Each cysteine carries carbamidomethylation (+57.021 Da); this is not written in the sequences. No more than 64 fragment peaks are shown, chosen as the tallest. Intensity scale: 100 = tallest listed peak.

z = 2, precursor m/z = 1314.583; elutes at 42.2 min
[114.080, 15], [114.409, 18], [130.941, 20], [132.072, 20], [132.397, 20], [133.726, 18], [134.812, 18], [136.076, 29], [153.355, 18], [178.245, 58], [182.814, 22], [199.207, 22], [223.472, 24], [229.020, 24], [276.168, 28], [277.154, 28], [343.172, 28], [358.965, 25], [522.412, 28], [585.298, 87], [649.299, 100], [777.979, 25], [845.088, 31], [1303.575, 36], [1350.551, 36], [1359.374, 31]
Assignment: YLTTGDFSALQQM[Oxidation]NTEYPM[Oxidation]ETR
Confidence: 60%
Runners-up: something else (confidence 40%)
Observed mass: 2627.151 Da
Ion assignments: {"649.299": "y5", "585.298": "y5-CH4SO", "136.076": "immonium Y", "277.154": "b2", "276.168": "y2"}

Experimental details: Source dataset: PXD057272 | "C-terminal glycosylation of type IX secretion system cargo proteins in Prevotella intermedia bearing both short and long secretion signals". The biological material was derived from Prevotella intermedia ATCC 25611 = DSM 20706. Experimental condition: strain: ATCC 25611; medium: brain-heart infusion and tryptic soy broth with hemin, vitamin K and cysteine; time: 24 h growth. Enzyme used for proteolysis: trypsin. Measured on Orbitrap Fusion Lumos.